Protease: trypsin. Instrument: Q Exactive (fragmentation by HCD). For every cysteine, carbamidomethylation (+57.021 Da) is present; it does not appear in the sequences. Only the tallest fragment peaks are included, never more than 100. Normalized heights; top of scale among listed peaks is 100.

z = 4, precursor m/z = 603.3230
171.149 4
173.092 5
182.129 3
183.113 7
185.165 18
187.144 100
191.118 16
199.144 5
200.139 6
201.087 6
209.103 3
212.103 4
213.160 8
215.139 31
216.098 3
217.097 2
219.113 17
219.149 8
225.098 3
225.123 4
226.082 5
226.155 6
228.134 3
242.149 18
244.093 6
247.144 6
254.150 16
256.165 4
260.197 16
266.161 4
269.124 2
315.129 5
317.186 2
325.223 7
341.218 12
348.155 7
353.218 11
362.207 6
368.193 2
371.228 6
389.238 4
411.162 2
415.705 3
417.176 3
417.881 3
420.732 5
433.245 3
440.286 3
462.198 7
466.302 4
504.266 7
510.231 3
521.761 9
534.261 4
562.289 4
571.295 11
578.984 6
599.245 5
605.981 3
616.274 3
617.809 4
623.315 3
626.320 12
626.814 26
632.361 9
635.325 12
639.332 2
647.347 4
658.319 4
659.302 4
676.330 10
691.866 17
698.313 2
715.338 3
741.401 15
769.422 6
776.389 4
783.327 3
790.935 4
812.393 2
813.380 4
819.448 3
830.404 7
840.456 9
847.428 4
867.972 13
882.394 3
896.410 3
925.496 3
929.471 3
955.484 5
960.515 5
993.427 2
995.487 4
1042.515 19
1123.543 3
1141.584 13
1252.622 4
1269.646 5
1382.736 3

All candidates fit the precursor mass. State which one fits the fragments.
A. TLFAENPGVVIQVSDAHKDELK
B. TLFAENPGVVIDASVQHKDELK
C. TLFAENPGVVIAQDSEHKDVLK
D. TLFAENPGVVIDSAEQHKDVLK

Candidate A. The counts of b and y ions that match are 28 for A, 21 for B, 17 for C and 17 for D.

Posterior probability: 0.99
Matched peaks:
- y2, 260.197
- y3, 389.238
- y4, 504.266
- y5, 632.361
- y6, 769.422
- y7, 840.456
- y7 2+, 420.732
- y8, 955.484
- y9, 1042.515
- y9 2+, 521.761
- y10, 1141.584
- y10 2+, 571.295
- y11, 1269.646
- y11 2+, 635.325
- y12, 1382.736
- y12 2+, 691.866
- y13 2+, 741.401
- y14 2+, 790.935
- y15 2+, 819.448
- y16 2+, 867.972
- y16 3+, 578.984
- b2, 215.139
- b3, 362.207
- b4, 433.245
- b5, 562.289
- b6, 676.330
- b8, 830.404
- b9, 929.471
- y3-H2O, 371.228
- y11-NH3, 1252.622
- y11-H2O 2+, 626.320
- y11-NH3 2+, 626.814
- b6-H2O, 658.319
- b6-NH3, 659.302
- b8-H2O, 812.393
- b8-NH3, 813.380
- a2, 187.144
- int(VV-CO), 171.149
- int(AE-CO), 173.092
- int(VI-CO), 185.165
- int(FA-CO), 191.118
- int(VV), 199.144
- int(QV-CO), 200.139
- int(AE), 201.087
- int(AH), 209.103
- int(NP), 212.103
- int(VI), 213.160
- int(EN-CO), 216.098
- int(FA), 219.113
- int(EN-H2O), 226.082
- int(QV), 228.134
- int(IQ), 242.149
- int(EN), 244.093
- int(PGV), 254.150
- int(GVV), 256.165
- int(HK), 266.161
- int(NPG), 269.124
- int(AEN), 315.129
- int(VIQ), 341.218
- int(FAE), 348.155
- int(PGVV), 353.218
- int(NPGV), 368.193
- int(SDAH), 411.162
- int(VVIQ), 440.286
- int(FAEN), 462.198
- int(PGVVI), 466.302
- int(HKDE), 510.231